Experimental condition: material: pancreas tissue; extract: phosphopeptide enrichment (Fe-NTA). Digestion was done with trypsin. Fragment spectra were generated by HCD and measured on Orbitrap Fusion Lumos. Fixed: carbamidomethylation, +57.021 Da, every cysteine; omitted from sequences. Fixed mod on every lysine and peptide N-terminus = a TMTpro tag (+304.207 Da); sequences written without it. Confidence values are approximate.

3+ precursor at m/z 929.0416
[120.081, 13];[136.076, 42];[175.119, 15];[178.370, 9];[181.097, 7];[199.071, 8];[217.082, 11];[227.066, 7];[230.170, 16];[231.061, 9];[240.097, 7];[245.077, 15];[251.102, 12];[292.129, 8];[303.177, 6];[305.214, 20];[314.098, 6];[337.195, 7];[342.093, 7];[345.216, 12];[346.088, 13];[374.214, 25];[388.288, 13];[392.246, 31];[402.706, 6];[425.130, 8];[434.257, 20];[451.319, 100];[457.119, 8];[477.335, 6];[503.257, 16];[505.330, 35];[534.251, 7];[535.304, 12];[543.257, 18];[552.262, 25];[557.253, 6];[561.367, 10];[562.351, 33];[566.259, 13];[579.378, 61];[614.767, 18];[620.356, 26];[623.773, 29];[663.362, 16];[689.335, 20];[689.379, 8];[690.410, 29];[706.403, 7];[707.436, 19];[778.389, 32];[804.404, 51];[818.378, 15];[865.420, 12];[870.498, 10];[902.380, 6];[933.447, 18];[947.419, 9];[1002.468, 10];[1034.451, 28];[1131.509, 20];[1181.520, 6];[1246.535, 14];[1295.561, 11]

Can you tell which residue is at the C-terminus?
Arginine [R].

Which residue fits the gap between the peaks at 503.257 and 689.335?
For a gap of 186.078, the match is tryptophan (W), with residue mass 186.079.

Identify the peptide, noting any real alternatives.
ETQDSGS(+79.97)GNDDGGFSEEWEAQR, 90%; alternatively ETQDS(+79.97)GSGNDDGGFSEEWEAQR, 10%

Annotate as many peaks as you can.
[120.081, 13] F immonium;[136.076, 42] ?;[175.119, 15] y1;[178.370, 9] ?;[181.097, 7] ?;[199.071, 8] ?;[217.082, 11] ?;[227.066, 7] ?;[230.170, 16] ?;[231.061, 9] ?;[240.097, 7] ?;[245.077, 15] ?;[251.102, 12] ?;[292.129, 8] internal-GFS;[303.177, 6] y2;[305.214, 20] cleaved tag;[314.098, 6] ?;[337.195, 7] ?;[342.093, 7] ?;[345.216, 12] ?;[346.088, 13] ?;[374.214, 25] y3;[388.288, 13] ?;[392.246, 31] ?;[402.706, 6] ?;[425.130, 8] ?;[434.257, 20] b1;[451.319, 100] ?;[457.119, 8] ?;[477.335, 6] ?;[503.257, 16] y4;[505.330, 35] ?;[534.251, 7] ?;[535.304, 12] b2;[543.257, 18] ?;[552.262, 25] ?;[557.253, 6] ?;[561.367, 10] ?;[562.351, 33] ?;[566.259, 13] ?;[579.378, 61] ?;[614.767, 18] ?;[620.356, 26] ?;[623.773, 29] ?;[663.362, 16] b3;[689.335, 20] y5;[689.379, 8] ?;[690.410, 29] ?;[706.403, 7] ?;[707.436, 19] ?;[778.389, 32] b4;[804.404, 51] ?;[818.378, 15] y6;[865.420, 12] b5;[870.498, 10] ?;[902.380, 6] ?;[933.447, 18] ?;[947.419, 9] y7;[1002.468, 10] ?;[1034.451, 28] y8;[1131.509, 20] ?;[1181.520, 6] y9;[1246.535, 14] ?;[1295.561, 11] y11

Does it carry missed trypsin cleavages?
The peptide contains none.

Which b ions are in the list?
b1, b2, b3, b4 and b5.

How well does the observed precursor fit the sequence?
The calculated m/z is 929.0442, so the error is -2.8 ppm.

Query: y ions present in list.
y1, y2, y3, y4, y5, y6, y7, y8, y9 and y11.